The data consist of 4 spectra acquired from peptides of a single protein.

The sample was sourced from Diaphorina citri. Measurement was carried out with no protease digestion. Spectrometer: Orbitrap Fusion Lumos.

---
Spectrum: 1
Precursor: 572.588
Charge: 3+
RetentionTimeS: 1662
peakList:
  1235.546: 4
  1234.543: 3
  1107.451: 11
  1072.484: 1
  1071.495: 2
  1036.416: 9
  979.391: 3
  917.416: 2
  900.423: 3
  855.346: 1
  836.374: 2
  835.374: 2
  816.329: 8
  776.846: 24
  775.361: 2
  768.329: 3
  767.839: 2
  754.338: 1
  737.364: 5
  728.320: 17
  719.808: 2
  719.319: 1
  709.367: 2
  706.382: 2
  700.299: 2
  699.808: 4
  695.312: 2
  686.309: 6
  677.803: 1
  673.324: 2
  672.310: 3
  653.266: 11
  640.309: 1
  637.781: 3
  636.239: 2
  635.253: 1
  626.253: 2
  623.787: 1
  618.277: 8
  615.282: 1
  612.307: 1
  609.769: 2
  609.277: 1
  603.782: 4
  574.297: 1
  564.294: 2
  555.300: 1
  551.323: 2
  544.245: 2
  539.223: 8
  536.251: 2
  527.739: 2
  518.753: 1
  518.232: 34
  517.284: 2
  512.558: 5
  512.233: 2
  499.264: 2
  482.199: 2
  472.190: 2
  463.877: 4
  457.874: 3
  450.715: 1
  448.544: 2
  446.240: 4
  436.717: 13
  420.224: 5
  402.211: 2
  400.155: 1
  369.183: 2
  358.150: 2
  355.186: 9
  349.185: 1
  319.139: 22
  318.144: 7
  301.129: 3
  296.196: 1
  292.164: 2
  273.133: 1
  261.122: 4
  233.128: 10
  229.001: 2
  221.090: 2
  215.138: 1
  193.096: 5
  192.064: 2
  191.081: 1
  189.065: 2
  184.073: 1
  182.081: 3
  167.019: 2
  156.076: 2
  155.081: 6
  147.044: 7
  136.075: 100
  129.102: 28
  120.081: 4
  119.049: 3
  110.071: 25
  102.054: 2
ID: YPGYKAGYYNGYHY 99%
Marked peaks: 136.075 [Imm-Y], 518.232 [y13^3+], 110.071 [Imm-H], 776.846 [y13^2+], 319.139 [y2], 728.320 [y12^2+], 1107.451 [y9], 653.266 [y5], 233.128 [a2], 1036.416 [y8], 618.277 [y10^2+], 539.223 [y4], 816.329 [y6], 318.144 [b3], 155.081 [internal-PG], 420.224 [internal-GYKA], 737.364 [b7], 193.096 [internal-GY-28], 1235.546 [y10], 446.240 [internal-PGYK], 261.122 [b2], 699.808 [y11^2+], 301.129 [y2-18], 1234.543 [b11], 768.329 [y13-17^2+], 900.423 [b8], 182.081 [y1], 979.391 [y7], 767.839 [b13^2+], 369.183 [b7^2+], 482.199 [y3], 636.239 [y5-17], 292.164 [internal-YK], 719.808 [y12-17^2+], 358.150 [internal-GYH], 221.090 [internal-GY], 472.190 [internal-NGYH], 709.367 [a7], 349.185 [internal-GYK], 574.297 [internal-PGYKAG], 400.155 [y6-17^2+], 450.715 [b8^2+]

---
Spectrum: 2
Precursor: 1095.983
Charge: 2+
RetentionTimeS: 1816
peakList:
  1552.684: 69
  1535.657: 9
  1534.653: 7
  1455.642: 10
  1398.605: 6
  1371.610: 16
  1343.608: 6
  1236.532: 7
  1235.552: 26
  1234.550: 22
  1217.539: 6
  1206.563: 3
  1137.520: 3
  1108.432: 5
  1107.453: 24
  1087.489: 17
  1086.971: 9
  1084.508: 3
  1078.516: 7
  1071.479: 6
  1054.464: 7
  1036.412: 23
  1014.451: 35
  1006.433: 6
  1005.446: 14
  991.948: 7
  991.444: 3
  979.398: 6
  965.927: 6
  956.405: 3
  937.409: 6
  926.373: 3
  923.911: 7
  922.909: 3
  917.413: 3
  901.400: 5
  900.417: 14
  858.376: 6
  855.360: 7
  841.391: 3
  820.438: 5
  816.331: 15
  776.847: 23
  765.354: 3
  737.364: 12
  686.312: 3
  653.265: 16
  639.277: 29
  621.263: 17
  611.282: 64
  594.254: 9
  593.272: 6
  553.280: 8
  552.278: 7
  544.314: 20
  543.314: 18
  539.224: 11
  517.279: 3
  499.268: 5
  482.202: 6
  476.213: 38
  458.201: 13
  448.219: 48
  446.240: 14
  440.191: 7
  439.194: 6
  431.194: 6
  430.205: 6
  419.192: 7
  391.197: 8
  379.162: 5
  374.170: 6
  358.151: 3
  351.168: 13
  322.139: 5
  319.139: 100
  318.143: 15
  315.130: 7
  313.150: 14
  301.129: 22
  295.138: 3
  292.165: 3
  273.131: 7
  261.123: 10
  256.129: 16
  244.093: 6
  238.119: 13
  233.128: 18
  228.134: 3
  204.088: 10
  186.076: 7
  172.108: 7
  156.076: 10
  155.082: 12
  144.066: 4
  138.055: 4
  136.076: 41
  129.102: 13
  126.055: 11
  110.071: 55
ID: YPGTGYPGYKAGYYNGYHY 99%
Marked peaks: 319.139 [y2], 1552.684 [y13], 611.282 [a6], 110.071 [Imm-H], 448.219 [a5], 136.076 [Imm-Y], 476.213 [b5], 1014.451 [y18^2+], 639.277 [b6], 1235.552 [y10], 1107.453 [y9], 1036.412 [y8], 776.847 [y13^2+], 301.129 [y2-18], 233.128 [a2], 621.263 [b6-18], 256.129 [internal-PGT], 653.265 [y5], 816.331 [y6], 318.143 [b3], 446.240 [internal-PGYK], 313.150 [internal-PGTG], 1005.446 [b18^2+], 458.201 [b5-18], 238.119 [internal-PGT-18], 155.082 [internal-PG], 539.224 [y4], 1455.642 [y12], 261.123 [b2], 1086.971 [precursor-18^2+], 1535.657 [y13-17], 391.197 [a4], 419.192 [b4], 979.398 [y7], 937.409 [y16^2+], 482.202 [y3], 858.376 [y14^2+], 1398.605 [y11], 965.927 [y17^2+], 322.139 [internal-TGY], 379.162 [internal-GTGY], 1137.520 [b11-18], 517.279 [internal-PGYKA], 1084.508 [b10], 956.405 [b9], 292.165 [internal-YK], 358.151 [internal-GYH]

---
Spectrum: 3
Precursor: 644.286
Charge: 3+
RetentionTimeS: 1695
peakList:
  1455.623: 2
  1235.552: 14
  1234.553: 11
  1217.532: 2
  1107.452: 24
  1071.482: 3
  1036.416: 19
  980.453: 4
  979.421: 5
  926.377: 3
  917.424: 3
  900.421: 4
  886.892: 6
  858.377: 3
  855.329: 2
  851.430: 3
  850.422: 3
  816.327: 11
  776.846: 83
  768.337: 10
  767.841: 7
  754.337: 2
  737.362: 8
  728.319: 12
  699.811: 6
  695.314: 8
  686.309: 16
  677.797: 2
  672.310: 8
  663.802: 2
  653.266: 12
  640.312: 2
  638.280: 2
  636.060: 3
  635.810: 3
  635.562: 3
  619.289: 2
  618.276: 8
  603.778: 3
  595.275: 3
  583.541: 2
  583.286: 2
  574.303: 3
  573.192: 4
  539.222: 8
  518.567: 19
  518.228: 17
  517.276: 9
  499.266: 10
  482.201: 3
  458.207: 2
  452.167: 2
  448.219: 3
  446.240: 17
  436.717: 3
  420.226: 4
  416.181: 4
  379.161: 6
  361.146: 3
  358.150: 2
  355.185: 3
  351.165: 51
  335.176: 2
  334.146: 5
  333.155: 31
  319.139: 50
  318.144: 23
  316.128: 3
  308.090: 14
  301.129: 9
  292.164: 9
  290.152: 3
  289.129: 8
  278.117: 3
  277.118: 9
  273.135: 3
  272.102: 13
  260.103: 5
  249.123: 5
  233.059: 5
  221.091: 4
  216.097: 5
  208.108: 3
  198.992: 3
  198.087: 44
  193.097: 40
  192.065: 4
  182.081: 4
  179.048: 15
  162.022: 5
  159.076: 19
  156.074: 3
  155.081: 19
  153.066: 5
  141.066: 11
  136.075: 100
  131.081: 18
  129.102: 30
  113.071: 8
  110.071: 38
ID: GTGYPGYKAGYYNGYHY 99%
Marked peaks: 136.075 [Imm-Y], 776.846 [y13^2+], 351.165 [a4], 319.139 [y2], 198.087 [b3-18], 193.097 [internal-GY-28], 110.071 [Imm-H], 1107.452 [y9], 318.144 [internal-GYP], 155.081 [internal-PG], 1036.416 [y8], 159.076 [b2], 131.081 [a2], 446.240 [internal-PGYK], 1235.552 [y10], 728.319 [y12^2+], 653.266 [y5], 816.327 [y6], 141.066 [b2-18], 768.337 [y13-17^2+], 301.129 [y2-18], 517.276 [internal-PGYKA], 292.164 [internal-YK], 618.276 [y10^2+], 539.222 [y4], 379.161 [b4], 699.811 [y11^2+], 886.892 [y15^2+], 216.097 [b3], 182.081 [y1], 221.091 [internal-GY], 420.226 [internal-GYKA], 482.201 [y3], 448.219 [b9^2+], 858.377 [y14^2+], 361.146 [b4-18], 638.280 [precursor-18^3+], 1455.623 [y12], 358.150 [internal-GYH], 458.207 [b5-18]

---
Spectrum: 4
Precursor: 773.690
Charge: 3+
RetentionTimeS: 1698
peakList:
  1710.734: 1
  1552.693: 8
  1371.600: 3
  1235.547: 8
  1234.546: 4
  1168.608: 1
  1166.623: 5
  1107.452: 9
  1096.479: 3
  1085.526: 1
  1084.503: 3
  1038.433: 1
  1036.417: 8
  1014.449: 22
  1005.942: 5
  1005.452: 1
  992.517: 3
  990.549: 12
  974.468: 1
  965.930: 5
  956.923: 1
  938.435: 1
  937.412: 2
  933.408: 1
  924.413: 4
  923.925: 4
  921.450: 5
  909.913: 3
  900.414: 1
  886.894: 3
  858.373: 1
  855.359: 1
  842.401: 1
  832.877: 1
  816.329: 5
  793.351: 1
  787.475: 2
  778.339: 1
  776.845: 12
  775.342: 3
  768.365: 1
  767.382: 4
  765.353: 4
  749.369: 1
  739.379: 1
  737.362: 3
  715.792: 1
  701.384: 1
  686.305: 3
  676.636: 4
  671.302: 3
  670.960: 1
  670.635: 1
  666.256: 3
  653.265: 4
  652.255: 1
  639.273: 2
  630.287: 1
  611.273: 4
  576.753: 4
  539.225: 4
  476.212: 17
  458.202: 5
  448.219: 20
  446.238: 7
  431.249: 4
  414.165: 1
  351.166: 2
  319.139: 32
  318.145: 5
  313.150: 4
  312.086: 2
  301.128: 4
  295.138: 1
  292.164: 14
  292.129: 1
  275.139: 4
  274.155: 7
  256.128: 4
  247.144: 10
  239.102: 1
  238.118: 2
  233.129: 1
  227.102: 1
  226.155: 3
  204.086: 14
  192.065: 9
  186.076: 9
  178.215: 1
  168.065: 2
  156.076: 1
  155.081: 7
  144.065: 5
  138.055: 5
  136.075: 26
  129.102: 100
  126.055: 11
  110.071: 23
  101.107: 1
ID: KYPGTGYPGYKAGYYNGYHY 99%
Marked peaks: 319.139 [y2], 136.075 [Imm-Y], 110.071 [Imm-H], 1014.449 [y18^2+], 476.212 [internal-PGTGY], 292.164 [b2], 776.845 [y13^2+], 1107.452 [y9], 1036.417 [y8], 1552.693 [y13], 1235.547 [y10], 274.155 [b2-18], 446.238 [b4], 318.145 [internal-YPG], 965.930 [y17^2+], 921.450 [b9], 816.329 [y6], 1005.942 [y18-17^2+], 256.128 [internal-PGT], 301.128 [y2-18], 653.265 [y5], 676.636 [y18^3+], 313.150 [internal-PGTG], 539.225 [y4], 275.139 [b2-17], 767.382 [b7], 1084.503 [b10], 886.894 [y15^2+], 937.412 [y16^2+], 238.118 [internal-PGT-18], 292.129 [internal-AGY], 1005.452 [y18-18^2+], 749.369 [b7-18], 858.373 [y14^2+], 739.379 [a7], 956.923 [y17-18^2+], 101.107 [a1]

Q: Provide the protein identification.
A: Prisilkin-39-like (LOC103518540, A0A1S3DIT0).

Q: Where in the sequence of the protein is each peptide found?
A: KYPGTGYPGYKAGYYNGYHY (148-167), YPGTGYPGYKAGYYNGYHY (149-167), GTGYPGYKAGYYNGYHY (151-167), YPGYKAGYYNGYHY (154-167).

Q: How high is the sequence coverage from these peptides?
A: 20 of 167 residues (12%).